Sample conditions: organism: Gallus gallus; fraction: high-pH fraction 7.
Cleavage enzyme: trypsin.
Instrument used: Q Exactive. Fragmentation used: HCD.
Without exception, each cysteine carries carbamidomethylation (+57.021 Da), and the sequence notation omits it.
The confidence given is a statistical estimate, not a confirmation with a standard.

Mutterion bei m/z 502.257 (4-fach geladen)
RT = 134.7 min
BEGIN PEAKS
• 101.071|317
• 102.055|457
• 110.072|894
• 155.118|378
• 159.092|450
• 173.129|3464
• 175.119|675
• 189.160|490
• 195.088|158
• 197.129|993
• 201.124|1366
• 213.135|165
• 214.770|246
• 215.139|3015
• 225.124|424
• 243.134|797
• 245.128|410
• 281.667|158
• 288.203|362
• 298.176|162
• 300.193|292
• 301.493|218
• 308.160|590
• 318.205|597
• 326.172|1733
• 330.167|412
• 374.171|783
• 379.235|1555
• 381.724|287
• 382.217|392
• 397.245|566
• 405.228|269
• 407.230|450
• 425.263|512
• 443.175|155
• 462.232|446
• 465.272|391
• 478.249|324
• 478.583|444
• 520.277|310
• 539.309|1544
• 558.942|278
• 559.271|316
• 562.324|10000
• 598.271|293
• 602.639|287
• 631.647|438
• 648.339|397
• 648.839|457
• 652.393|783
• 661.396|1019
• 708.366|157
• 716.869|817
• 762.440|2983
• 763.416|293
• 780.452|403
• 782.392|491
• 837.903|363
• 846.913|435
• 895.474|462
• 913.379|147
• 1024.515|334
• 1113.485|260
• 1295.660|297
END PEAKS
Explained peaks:
175.119  y1+
288.203  y2+
425.263  y3+
213.135  y3++
539.309  y4+
652.393  y5+
780.452  y6+
895.474  y7+
1024.515  y8+
1295.660  y11+
648.339  y11++
716.869  y12++
478.249  y12+++
782.392  y13++
846.913  y14++
602.639  y15+++
631.647  y16+++
201.124  b2+
763.416  y6-NH3+
382.217  y6-NH3++
837.903  y14-H2O++
173.129  a2+
330.167  int(SIE)
101.071  imm. Q
102.055  imm. E
110.072  imm. H
478.583  y12+++ iso1
648.839  y11++ iso1
Peptide: ISIEMHGTLEDQLNHLR - secure
Molecular formula: C85H140N26O28S
Share of listed intensity explained: 36%
Bonds covered: 14 of 16
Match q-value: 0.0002
Residues whose order the peaks leave open: G7-L9